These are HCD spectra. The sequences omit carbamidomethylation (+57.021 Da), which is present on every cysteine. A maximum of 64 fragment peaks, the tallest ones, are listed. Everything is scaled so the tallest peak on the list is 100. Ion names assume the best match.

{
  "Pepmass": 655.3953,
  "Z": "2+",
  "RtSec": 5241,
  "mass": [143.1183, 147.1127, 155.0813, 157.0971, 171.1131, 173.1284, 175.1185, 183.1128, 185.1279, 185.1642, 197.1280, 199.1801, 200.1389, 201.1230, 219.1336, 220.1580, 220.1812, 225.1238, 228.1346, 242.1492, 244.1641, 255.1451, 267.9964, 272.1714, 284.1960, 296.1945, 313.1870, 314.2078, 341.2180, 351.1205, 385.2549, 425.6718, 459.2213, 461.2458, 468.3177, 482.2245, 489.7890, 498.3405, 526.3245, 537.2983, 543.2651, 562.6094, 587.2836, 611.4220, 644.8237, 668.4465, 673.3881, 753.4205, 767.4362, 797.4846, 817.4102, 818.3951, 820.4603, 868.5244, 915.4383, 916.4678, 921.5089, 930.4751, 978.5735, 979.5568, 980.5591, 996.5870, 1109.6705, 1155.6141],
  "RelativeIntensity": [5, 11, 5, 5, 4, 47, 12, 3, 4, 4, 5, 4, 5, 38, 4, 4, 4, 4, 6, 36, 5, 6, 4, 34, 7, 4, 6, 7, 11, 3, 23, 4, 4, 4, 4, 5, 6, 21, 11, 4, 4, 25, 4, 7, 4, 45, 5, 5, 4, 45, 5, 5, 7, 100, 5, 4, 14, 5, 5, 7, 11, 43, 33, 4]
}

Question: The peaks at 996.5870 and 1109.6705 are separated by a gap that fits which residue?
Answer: The separation is 113.0835, consistent with leucine or isoleucine (L/I) at residue mass 113.0841.

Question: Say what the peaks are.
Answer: 175.12 -> y1, 272.17 -> y2, 385.25 -> y3, 498.34 -> y4, 611.42 -> y5, 668.45 -> y6, 797.48 -> y7, 868.52 -> y8, 996.59 -> y9, 1109.67 -> y10, 201.12 -> b2, 314.21 -> b3, 255.15 -> y2-NH3, 978.57 -> y9-H2O, 979.56 -> y9-NH3, 489.79 -> y9-H2O^2, 183.11 -> b2-H2O, 296.19 -> b3-H2O, 173.13 -> a2, 143.12 -> int GI-CO, 171.11 -> int GI, 242.15 -> int LQ, 284.20 -> int GIL, 313.19 -> int LQA

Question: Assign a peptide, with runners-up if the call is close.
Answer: {"SILQAEGILLPR": "99%"}

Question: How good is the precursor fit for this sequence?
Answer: Calculated m/z: 655.3955; error: -0.4 ppm.

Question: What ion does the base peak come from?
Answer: Identity of m/z 868.5244: y8 - the last 8 residues (AEGILLPR), charge 1+.

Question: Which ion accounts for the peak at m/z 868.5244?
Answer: For m/z 868.5244, the assignment is y8: the last 8 residues (AEGILLPR), charge 1+.

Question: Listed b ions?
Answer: b2 and b3.